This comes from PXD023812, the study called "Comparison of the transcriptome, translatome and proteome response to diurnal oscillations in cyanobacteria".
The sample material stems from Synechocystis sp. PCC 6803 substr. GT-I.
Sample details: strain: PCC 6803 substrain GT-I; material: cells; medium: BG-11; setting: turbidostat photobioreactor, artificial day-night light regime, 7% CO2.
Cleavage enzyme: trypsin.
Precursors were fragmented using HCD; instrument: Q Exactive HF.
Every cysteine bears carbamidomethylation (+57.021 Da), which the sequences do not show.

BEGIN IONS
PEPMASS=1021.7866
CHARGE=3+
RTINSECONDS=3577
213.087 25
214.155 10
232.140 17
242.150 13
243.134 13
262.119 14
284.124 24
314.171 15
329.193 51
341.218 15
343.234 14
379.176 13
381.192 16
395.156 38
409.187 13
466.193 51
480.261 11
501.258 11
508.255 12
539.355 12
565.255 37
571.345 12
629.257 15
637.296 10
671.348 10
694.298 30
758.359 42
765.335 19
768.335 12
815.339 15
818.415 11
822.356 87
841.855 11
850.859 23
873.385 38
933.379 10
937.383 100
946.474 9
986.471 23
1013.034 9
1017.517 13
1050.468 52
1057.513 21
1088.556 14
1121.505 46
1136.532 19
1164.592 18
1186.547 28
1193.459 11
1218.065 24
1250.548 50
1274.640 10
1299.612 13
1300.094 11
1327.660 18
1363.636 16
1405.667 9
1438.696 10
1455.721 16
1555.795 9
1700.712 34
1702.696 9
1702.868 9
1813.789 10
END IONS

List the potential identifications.
  GFGFVEMSSDKEEDAAIEALDGAEWM[Oxidation]GR	almost certain, 99%

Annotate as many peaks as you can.
232.14 is y2; 243.13 is internal IE; 262.12 is b3; 314.17 is internal AIE; 379.18 is y3; 381.19 is a4; 409.19 is b4; 480.26 is a5; 501.26 is y4-CH4SO; 508.26 is b5; 565.26 is y4; 637.30 is b6; 694.30 is y5; 758.36 is y7-CH4SO; 765.34 is y6; 768.34 is b7; 815.34 is b15²⁺; 822.36 is y7; 841.86 is b16-H2O²⁺; 850.86 is b16²⁺; 873.39 is y8-CH4SO; 937.38 is y8; 986.47 is y9-CH4SO; 1050.47 is y9; 1057.51 is y10-CH4SO; 1121.51 is y10; 1186.55 is y11-CH4SO; 1250.55 is y11; 1363.64 is y12; 1700.71 is b16; 1813.79 is b17
Looks chimeric with: QLVFVQYGEFYEPVPVK, 2+, precursor 1021.54. Ions: 242.15 is b2; 341.22 is b3; 343.23 is y3; 539.36 is y5; 1164.59 is y10; 1327.66 is y11; 1455.72 is y12